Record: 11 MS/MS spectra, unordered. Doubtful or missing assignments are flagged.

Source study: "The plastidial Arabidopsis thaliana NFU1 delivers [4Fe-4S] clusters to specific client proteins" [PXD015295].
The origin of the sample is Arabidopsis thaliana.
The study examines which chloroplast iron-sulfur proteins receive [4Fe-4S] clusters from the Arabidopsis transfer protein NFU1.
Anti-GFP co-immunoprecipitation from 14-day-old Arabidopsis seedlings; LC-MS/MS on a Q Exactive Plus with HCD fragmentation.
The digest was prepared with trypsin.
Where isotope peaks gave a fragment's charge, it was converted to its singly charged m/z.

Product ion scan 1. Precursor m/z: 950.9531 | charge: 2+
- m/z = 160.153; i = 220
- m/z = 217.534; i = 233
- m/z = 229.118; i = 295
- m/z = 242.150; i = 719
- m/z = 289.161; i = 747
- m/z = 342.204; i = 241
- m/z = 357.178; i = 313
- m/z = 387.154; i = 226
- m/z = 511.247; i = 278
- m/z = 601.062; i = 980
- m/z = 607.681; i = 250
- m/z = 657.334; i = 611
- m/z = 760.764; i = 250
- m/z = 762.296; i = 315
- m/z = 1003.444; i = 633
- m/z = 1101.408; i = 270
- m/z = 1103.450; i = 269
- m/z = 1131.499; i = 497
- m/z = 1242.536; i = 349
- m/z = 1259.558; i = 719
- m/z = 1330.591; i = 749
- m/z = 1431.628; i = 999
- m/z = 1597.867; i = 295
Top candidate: IDLQTAQQLQN(deam)QDDNR
ID confidence: uncertain
Lower-ranked matches: IDLQTAQQLQNQ(deam)DDNR, outside chance
Fragment assignments for the leading candidate:
y12+	1431.628
y11+	1330.591
y2+	289.161
int. LQ	242.150
y10+	1259.558
y8+	1003.444
y9+	1131.499
y10-NH3+	1242.536
y6+	762.296
int. DLQ	357.178
b2+	229.118
b3+	342.204

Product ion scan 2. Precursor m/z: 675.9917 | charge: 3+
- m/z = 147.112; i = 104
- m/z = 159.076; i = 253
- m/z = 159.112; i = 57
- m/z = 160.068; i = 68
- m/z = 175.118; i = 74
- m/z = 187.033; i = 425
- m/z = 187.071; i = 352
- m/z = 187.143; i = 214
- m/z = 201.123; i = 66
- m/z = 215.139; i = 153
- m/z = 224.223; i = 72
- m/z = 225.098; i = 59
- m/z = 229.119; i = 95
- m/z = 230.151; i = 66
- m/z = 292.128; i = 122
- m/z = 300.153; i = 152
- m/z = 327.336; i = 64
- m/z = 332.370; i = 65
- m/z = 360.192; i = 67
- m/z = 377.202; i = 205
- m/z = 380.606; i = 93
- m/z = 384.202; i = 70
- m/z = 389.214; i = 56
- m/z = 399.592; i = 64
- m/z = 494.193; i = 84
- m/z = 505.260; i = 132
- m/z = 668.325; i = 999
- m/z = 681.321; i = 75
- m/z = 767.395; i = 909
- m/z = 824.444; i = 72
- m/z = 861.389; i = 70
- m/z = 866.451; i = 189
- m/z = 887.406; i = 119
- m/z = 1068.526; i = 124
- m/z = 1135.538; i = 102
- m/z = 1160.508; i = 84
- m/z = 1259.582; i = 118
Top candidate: DAIDTKN(deam)QADSVVYQTEK
ID confidence: uncertain
Lower-ranked matches: DAIDTKNQ(deam)ADSVVYQTEK, outside chance
Fragment assignments for the leading candidate:
y5+	668.325
y6+	767.395
b2+	187.071
a2+	159.076
y3+	377.202
y7+	866.451
b3+	300.153
y4+	505.260
y9+	1068.526
int. YQ	292.128
b8+	887.406
b12+	1259.582
y1+	147.112
int. ID	229.119
b11+	1160.508
y6++	384.202
int. ID-CO	201.123
int. TK	230.151

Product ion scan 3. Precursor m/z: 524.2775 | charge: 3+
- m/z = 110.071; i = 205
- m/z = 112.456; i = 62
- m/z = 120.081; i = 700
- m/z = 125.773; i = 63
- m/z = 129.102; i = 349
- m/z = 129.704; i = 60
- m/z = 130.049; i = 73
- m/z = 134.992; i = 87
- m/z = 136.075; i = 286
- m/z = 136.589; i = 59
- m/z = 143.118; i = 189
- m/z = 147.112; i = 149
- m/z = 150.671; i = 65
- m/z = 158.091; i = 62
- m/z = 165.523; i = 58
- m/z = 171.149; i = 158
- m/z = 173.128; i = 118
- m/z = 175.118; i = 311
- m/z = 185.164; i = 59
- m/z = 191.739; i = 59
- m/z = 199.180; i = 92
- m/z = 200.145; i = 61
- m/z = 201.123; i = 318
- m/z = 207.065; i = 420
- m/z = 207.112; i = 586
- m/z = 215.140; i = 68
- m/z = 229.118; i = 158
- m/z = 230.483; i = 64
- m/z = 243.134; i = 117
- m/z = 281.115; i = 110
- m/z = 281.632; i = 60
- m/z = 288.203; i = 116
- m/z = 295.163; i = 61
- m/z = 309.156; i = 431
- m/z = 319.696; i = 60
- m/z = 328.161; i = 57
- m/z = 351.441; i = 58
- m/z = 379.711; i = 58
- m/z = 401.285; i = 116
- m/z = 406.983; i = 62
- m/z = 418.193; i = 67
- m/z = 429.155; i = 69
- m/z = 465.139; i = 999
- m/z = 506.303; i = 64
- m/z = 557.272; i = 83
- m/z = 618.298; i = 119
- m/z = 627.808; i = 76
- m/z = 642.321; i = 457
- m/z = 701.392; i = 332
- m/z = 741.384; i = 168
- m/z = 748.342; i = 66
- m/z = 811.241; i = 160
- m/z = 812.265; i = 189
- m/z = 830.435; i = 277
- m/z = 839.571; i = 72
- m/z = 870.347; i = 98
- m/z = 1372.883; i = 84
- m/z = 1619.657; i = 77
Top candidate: EGRDLAVEGNEIIR
ID confidence: probable
Modified residues: none
Formula: C65H111N21O24
Share of listed intensity explained: 19%
Fragment assignments:
b6+	642.321
y6+	701.392
y1+	175.118
y7+	830.435
b7+	741.384
y3+	401.285
y2+	288.203
y1-NH3+	158.091

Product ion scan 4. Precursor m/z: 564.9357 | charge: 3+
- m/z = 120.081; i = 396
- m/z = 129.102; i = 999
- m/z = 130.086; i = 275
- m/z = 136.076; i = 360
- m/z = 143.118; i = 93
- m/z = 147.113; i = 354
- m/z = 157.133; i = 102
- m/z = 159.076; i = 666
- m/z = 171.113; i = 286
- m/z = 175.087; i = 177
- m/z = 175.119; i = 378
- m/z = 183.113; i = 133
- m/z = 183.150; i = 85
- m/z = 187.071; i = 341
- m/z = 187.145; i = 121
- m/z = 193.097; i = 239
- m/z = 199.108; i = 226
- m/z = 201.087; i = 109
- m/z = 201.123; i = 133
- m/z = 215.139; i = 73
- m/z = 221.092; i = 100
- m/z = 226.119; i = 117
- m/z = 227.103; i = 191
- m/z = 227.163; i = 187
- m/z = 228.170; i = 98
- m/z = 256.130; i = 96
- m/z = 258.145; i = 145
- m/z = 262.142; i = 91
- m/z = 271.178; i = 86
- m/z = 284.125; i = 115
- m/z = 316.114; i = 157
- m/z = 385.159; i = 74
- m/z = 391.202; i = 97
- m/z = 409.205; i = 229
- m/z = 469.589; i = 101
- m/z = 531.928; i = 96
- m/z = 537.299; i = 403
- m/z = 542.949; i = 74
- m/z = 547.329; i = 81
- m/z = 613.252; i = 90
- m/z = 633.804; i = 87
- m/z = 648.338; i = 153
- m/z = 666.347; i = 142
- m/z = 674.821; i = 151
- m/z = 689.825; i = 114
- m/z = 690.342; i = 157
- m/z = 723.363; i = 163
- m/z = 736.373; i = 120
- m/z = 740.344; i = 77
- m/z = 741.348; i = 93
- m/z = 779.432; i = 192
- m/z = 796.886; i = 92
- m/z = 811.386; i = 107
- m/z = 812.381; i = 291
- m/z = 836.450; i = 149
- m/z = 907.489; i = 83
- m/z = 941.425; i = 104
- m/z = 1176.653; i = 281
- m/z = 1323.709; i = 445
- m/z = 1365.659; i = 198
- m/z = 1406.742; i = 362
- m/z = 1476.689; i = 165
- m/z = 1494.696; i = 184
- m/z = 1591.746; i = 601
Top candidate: TPEVD(cam)DEALEKFDK
ID confidence: outside chance
Lower-ranked matches: TPEVDD(cam)EALEKFDK, outside chance; TPEVDDE(cam)ALEKFDK, outside chance; TPEVDDEALE(cam)KFDK, outside chance
Fragment assignments for the leading candidate:
y1-H2O+	129.102
y13+	1591.746
y4+	537.299
imm(F)	120.081
y1+	147.113
a2+	171.113
y1-NH3+	130.086
y3+	409.205
b2+	199.108
y11+	1365.659
y6+	779.432
y12+	1494.696
y12-H2O+	1476.689
int. DEA	316.114
y5-H2O+	648.338
y11-NH3++	674.821
y5+	666.347
y3-H2O+	391.202
y2+	262.142
y10++	633.804

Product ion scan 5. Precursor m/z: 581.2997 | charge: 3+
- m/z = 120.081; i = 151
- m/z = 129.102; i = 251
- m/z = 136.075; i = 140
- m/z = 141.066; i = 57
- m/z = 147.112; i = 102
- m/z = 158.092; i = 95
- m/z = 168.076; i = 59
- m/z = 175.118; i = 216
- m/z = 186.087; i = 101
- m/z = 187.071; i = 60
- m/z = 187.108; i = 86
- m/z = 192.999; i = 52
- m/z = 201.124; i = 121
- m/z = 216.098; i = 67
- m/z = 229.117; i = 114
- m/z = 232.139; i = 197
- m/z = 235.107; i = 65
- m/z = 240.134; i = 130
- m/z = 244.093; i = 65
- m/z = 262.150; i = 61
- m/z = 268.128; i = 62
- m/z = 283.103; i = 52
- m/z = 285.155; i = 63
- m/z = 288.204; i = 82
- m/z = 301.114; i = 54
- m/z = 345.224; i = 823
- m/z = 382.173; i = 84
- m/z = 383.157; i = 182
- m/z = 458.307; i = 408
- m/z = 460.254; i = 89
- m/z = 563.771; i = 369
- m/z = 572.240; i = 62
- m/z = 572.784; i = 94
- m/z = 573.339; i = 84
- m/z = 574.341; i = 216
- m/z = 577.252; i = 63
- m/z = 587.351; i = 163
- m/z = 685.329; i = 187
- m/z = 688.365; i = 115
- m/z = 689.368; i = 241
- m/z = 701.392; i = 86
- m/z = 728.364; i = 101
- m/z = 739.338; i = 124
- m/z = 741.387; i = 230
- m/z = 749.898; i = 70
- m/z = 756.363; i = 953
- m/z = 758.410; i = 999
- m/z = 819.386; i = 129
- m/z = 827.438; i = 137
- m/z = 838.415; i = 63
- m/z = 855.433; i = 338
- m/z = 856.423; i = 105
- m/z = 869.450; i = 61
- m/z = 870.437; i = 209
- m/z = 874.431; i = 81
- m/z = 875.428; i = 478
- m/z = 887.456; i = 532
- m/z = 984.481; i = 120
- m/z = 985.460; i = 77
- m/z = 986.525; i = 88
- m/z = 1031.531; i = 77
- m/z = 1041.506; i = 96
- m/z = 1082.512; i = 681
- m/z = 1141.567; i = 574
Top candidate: NEGRDLAVEGNE(cam)IIR
ID confidence: outside chance
Fragment assignments:
y6+	758.410
b7+	756.363
y7+	887.456
b8+	855.433
y6-NH3+	741.387
y1+	175.118
y7-NH3+	870.437
b6+	685.329
y4+	587.351
a8+	827.438
b7-NH3+	739.338
int. DL-CO	201.124
b9+	984.481
int. DL	229.117
a7+	728.364
b10+	1041.506
y1-NH3+	158.092
y8+	986.525
y5+	701.392
y2+	288.204
y13++	749.898
a2+	216.098
b2+	244.093
b8-NH3+	838.415
b5+	572.240
y7-H2O+	869.450
int. EG	187.071
b3+	301.114
b3-H2O+	283.103

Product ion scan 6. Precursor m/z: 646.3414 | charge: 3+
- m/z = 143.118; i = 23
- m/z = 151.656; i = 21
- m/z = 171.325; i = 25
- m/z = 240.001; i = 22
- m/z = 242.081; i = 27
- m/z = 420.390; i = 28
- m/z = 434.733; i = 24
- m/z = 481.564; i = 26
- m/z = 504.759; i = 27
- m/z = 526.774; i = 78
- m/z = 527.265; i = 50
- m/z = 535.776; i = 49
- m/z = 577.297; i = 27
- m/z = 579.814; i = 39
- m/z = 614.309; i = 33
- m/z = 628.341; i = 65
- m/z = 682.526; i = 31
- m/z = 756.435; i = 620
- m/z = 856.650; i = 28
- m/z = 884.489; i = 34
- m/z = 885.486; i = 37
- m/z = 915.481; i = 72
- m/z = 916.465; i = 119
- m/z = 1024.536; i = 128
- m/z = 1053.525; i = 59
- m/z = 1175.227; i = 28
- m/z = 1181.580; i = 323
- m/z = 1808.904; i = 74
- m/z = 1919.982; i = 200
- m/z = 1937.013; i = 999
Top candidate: AVRFQGQQ(deam)HQPEQVRK
ID confidence: outside chance
Lower-ranked matches: AVRFQGQ(deam)QHQPEQVRK, outside chance; AVRFQ(deam)GQQHQPEQVRK, outside chance
Fragment assignments for the leading candidate:
precursor+	1937.013
y6+	756.435
b10+	1181.580
b8+	916.465
b9+	1053.525
b9++	527.265
y7+ M+1	885.486
y7+	884.489
a2+	143.118

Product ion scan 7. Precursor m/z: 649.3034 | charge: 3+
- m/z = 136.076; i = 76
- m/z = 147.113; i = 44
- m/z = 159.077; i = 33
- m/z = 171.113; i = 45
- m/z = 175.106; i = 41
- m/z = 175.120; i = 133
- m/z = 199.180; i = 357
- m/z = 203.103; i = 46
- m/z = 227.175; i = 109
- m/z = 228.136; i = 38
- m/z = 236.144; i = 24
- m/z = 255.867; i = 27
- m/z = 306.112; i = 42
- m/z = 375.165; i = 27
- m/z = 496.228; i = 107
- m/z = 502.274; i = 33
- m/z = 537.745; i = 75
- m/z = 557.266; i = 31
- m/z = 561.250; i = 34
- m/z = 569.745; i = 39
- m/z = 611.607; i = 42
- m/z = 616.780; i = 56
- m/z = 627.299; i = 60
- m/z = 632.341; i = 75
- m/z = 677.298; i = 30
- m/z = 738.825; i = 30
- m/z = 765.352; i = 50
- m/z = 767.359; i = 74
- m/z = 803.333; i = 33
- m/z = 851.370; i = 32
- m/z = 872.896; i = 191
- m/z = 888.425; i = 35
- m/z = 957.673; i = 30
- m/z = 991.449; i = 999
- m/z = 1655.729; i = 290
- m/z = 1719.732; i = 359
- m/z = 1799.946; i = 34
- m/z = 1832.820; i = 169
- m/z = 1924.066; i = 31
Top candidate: ILNEM(ox)RDQYEKM(diox)AEK
ID confidence: probable
Modified residues: oxidation on M5 and dioxidation on M12
Formula: C80H132N22O30S2
Share of listed intensity explained: 41%
Fragment assignments:
y13+	1719.732
a2+	199.180
y13-CH4SO+	1655.729
y14+	1832.820
b2+	227.175
imm(Y)	136.076
y6+	767.359
y1+	147.113
y14+++	611.607
b7+	888.425
y13-H2O++	851.370
y11++	738.825

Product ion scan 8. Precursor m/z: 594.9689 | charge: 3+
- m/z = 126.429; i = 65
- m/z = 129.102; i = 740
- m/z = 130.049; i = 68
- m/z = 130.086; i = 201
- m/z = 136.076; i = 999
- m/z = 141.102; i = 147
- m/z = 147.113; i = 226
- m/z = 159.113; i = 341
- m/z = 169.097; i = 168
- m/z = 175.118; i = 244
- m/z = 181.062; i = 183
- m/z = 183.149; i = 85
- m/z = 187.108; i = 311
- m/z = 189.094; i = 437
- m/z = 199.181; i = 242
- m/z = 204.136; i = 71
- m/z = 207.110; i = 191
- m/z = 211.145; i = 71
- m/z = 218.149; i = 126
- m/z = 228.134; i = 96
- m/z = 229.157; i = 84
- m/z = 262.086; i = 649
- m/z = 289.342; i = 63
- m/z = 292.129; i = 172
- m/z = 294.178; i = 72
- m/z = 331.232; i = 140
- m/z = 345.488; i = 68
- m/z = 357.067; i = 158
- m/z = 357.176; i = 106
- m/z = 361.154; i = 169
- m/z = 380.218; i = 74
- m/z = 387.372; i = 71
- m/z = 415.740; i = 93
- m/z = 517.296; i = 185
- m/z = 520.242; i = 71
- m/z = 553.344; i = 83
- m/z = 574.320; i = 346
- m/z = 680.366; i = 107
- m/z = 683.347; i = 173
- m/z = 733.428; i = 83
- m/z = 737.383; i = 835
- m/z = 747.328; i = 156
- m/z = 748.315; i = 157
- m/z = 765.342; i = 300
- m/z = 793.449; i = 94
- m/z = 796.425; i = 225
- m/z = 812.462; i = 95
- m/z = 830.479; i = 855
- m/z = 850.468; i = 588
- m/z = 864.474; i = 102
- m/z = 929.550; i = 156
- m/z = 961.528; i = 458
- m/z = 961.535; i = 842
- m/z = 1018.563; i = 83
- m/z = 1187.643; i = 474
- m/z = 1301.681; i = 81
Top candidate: EKYETNPALYGE(cam)LAK
ID confidence: favoured
Fragment assignments:
imm(Y)	136.076
y6+	737.383
y1-H2O+	129.102
y7+	850.468
y5+	574.320
b6+	765.342
y1+	147.113
y1-NH3+	130.086
y4+	517.296
b6-NH3+	748.315
b6-H2O+	747.328
y3+	331.232
y2+	218.149
int. GE(cam)L	357.176
y9+	1018.563
int. LYGE(cam)	520.242

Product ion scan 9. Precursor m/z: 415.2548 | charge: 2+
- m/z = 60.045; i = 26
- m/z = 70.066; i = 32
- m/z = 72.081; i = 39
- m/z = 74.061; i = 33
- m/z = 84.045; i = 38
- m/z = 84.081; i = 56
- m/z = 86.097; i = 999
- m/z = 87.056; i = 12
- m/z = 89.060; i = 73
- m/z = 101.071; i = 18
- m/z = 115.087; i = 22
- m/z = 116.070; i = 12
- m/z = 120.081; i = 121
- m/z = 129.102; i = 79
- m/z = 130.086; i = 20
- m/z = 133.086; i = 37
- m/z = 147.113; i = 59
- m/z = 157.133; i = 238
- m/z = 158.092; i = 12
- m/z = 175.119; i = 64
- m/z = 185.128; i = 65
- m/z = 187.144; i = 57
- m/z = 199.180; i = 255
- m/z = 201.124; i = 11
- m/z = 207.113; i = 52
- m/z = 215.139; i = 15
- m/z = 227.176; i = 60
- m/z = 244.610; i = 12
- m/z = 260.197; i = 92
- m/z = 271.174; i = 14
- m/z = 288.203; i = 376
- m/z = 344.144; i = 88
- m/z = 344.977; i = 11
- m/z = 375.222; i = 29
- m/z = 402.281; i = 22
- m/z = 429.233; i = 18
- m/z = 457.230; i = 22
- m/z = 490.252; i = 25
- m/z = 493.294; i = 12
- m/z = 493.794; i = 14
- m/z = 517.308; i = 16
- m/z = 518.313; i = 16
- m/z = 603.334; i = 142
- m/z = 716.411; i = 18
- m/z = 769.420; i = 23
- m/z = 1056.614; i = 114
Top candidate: LLLDDLK
ID confidence: uncertain
Lower-ranked matches: LLIDDLK, uncertain
Fragment assignments for the leading candidate:
imm(L/I)	86.097
a2+	199.180
y5+	603.334
y2+	260.197
int. LDD	344.144
y1-H2O+	129.102
b2+	227.176
y1+	147.113
imm(K-NH3)	84.081
y3+	375.222
y4+	490.252
int. LLDD	457.230
y1-NH3+	130.086
y6+	716.411

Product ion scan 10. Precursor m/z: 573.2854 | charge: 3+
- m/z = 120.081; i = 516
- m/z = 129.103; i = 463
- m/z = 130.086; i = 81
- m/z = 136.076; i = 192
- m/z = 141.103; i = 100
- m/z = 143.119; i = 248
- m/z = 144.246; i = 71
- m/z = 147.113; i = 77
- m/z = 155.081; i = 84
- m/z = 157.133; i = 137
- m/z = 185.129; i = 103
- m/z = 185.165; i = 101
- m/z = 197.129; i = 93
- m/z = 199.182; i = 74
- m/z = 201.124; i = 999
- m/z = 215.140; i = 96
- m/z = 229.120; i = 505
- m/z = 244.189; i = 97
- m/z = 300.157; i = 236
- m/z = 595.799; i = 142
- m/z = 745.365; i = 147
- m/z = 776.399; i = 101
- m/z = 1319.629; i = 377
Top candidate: DLAVEGN(deam)EIIREAC(cam)K
ID confidence: favoured
Fragment assignments:
a2+	201.124
b2+	229.120
y1-H2O+	129.103
y11+	1319.629
b3+	300.157
y13++	745.365
y10++	595.799
int. LA-CO	157.133
int. LA	185.129
y6+	776.399
y1-NH3+	130.086
y1+	147.113

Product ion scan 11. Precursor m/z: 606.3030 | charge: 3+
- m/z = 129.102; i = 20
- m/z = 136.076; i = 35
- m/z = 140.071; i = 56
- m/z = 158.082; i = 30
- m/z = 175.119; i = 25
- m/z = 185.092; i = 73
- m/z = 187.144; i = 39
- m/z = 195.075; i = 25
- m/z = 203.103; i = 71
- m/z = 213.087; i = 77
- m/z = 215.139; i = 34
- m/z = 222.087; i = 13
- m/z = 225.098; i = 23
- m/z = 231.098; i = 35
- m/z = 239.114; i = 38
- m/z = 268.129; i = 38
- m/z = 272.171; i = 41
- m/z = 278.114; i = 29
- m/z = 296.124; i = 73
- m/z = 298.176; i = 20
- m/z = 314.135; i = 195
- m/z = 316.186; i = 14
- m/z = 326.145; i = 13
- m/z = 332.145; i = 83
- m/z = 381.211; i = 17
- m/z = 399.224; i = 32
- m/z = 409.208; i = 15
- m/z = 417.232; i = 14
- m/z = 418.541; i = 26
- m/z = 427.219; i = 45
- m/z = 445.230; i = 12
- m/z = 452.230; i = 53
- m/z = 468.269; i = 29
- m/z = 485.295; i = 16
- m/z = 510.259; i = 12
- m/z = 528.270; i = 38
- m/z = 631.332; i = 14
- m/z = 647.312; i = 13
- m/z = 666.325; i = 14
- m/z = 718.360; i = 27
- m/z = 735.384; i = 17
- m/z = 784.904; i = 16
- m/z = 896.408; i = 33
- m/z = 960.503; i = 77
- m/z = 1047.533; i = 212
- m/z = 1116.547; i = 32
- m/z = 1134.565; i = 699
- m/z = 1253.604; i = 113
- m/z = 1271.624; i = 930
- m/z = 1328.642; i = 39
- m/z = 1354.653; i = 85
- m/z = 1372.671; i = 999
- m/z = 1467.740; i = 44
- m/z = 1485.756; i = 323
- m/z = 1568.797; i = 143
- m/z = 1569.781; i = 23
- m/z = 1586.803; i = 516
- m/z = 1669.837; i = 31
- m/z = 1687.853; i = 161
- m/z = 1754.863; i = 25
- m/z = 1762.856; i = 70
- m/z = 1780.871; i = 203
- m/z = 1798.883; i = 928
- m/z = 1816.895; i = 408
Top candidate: ETTLTHSSGPASYGRPR
ID confidence: secure
Modified residues: none
Formula: C76H121N25O27
Share of listed intensity explained: 76%
Fragment assignments:
y13+	1372.671
y12+	1271.624
y11+	1134.565
y15+	1586.803
precursor+	1816.895
y14+	1485.756
y10+	1047.533
b3-H2O+	314.135
y16+	1687.853
y15-H2O+	1568.797
y12-H2O+	1253.604
y13-H2O+	1354.653
b3+	332.145
y9+	960.503
b2-H2O+	213.087
a2+	203.103
b4-H2O+	427.219
y14-H2O+	1467.740
y2+	272.171
int. TL-CO	187.144
int. TH	239.114
b5-H2O+	528.270
imm(Y)	136.076
b2+	231.098
int. TL	215.139
b9-H2O+	896.408
y11-H2O+	1116.547
y16-H2O+	1669.837
y4-NH3+	468.269
y6-NH3+	718.360
y1+	175.119
int. HS	225.098
y15-NH3+	1569.781
int. TTL-H2O	298.176
y6+	735.384
y4+	485.295
y15-H2O++	784.904
int. TTL	316.186
y5-NH3+	631.332
a4+	417.232
int. THS	326.145
b4+	445.230